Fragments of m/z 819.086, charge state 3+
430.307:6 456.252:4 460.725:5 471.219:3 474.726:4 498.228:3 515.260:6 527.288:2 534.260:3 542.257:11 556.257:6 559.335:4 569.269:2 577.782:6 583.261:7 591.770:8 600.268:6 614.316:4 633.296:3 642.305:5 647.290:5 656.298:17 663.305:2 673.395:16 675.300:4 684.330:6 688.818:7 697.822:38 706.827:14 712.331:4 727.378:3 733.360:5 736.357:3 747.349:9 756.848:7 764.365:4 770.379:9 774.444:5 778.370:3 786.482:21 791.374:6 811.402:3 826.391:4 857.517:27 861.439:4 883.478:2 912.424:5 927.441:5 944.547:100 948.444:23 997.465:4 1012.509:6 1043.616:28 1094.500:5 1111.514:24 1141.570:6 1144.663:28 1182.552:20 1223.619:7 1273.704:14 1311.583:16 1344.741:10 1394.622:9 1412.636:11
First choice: SPSQAEK(+57.02)YYAETVSALNEVLAK
Est. probability: 0.70
Also possible: another sequence or form (0.30)
Ion assignments: 430.307 -> y4, 471.219 -> b5, 474.726 -> b8(2+), 556.257 -> b9(2+), 559.335 -> y5, 583.261 -> b10-NH3(2+), 591.770 -> b10(2+), 600.268 -> b6, 647.290 -> b11-H2O(2+), 656.298 -> b11(2+), 673.395 -> y6, 697.822 -> b12-H2O(2+), 706.827 -> b12(2+), 747.349 -> b13-H2O(2+), 786.482 -> y7, 826.391 -> b15-H2O(2+), 857.517 -> y8, 944.547 -> y9, 948.444 -> b8, 1043.616 -> y10, 1094.500 -> b9-NH3, 1111.514 -> b9, 1144.663 -> y11, 1182.552 -> b10, 1273.704 -> y12, 1311.583 -> b11, 1344.741 -> y13, 1394.622 -> b12-H2O, 1412.636 -> b12

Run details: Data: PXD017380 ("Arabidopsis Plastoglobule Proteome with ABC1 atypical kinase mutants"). The sample comes from Arabidopsis thaliana. Sample conditions: strain: Col-0; time: 2.5 weeks growth; medium: soil, 16 hour photoperiod. Protein digestion was performed with trypsin. Tandem mass spectra were obtained on Q Exactive.